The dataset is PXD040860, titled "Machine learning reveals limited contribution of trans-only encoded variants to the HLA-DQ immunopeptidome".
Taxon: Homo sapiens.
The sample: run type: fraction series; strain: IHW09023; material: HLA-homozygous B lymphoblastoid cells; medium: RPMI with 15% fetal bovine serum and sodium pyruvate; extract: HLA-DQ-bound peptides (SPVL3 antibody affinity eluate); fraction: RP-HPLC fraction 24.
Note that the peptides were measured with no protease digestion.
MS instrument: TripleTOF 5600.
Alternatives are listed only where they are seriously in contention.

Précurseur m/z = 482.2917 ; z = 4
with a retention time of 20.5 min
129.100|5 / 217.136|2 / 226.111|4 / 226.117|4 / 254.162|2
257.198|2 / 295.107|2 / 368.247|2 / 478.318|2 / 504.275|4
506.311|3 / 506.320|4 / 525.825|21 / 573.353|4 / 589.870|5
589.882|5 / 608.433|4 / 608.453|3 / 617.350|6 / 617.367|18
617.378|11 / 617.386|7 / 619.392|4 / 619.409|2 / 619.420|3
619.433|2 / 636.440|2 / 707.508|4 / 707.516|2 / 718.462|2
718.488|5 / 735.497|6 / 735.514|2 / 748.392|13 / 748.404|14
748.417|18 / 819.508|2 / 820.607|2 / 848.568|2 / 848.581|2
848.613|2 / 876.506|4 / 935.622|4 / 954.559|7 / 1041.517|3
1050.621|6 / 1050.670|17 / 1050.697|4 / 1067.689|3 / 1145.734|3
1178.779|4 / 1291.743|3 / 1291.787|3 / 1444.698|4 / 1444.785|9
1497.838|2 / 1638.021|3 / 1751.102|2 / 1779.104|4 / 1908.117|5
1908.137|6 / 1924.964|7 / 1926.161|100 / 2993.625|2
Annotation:
504.275,y4+
617.367,y5+ +L
748.404,y6+ +M
876.506,y7+ +K
506.311,y13+++
636.440,b5+
735.497,b6+ +V
368.247,b6++
848.581,b7+ +I
935.622,b8+ +S
1050.621,b9+ +D
525.825,b9++
1178.779,b10+ +K
589.870,b10++
1779.104,b15+
506.320,b4-NH3+
619.409,b5-NH3+
718.462,b6-NH3+
1291.787,b11-H2O+
608.433,a5+
707.508,a6+
1751.102,a15+
1926.161,precursor+
Peptide: RRPIIVISDKMLRSLE
Confidence in the match: 0.99
Modifications: none | Molecular formula: C84H152N26O23S | Calculated monoisotopic mass: 1925.1244 Da | Intensity explained: 53% | Bond coverage: 10 of 15 | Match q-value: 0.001 | Protein's organism: Homo sapiens | Precursor neutral mass: 1925.138 Da